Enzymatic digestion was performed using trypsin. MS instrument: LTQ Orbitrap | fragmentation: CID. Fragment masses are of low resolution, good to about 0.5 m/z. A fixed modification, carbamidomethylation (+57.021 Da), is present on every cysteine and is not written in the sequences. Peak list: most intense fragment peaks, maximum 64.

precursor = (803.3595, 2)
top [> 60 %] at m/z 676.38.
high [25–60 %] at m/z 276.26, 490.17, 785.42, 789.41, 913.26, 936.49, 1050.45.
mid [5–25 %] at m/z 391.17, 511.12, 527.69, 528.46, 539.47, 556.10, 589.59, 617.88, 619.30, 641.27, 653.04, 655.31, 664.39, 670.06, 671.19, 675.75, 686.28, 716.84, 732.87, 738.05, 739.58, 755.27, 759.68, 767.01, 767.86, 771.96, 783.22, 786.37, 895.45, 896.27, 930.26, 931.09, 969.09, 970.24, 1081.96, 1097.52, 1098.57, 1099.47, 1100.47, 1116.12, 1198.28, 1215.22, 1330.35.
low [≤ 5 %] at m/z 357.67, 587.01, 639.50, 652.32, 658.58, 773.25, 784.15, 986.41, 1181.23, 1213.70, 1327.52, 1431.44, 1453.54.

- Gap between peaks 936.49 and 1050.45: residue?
  Gap of 113.96 observed, consistent with residue mass 114.04 for asparagine (N).

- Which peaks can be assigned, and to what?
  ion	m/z
y2	276.26
y3	391.17
y4	490.17
y5	619.30
y6	676.38
y7	789.41
y8	936.49
y9	1050.45
y10	1213.70
y11	1327.52
y11²⁺	664.39
b4	556.10
b5	670.06
b7	930.26
b10	1215.22
b11	1330.35
b12	1431.44
b5-H2O	652.32
b5-NH3	653.04
b7-NH3	913.26
b9-H2O	1098.57
b7 M+1	931.09
b9-H2O M+1	1099.47

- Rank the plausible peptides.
  #1 YDNYNFLGEVDTR: 99%